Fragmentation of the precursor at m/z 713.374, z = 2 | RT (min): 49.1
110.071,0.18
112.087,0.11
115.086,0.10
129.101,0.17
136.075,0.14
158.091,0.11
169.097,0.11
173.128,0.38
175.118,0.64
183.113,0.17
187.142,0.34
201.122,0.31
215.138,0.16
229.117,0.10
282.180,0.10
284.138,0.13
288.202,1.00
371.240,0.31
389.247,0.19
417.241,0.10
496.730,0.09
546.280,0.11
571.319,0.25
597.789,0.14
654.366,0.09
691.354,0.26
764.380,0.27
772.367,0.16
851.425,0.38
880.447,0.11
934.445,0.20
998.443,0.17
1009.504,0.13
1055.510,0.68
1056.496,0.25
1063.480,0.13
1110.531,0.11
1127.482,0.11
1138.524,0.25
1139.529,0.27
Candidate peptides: {"TLRPWPEEEIR": 0.99}
Elemental formula: C64H100N18O19; Source protein: Pyruvate:ferredoxin oxidoreductase alpha subunit (porA, A0A0K2G8Q9); Observed mass: 1424.733 Da
Fragment annotation:
  112.087 immonium R-NH3
  158.091 y1-NH3
  175.118 y1
  187.142 a2
  215.138 b2
  284.138 internal PW
  288.202 y2
  371.240 b3
  417.241 y3
  546.280 y4
  597.789 y9-NH3++
  654.366 b5
  1009.504 b8
  1055.510 y8

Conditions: The sample is from Nitrospira moscoviensis. The sample: run type: fraction series; strain: M-1; genome: NZ_CP011801.1; material: cells; medium: NOB mineral salts medium with nitrite; setting: membrane bioreactor, steady state; extract: soluble protein fraction, high pH reversed-phase fractionated; fraction: high pH fraction 4. Protease: trypsin. Acquisition instrument: Q Exactive.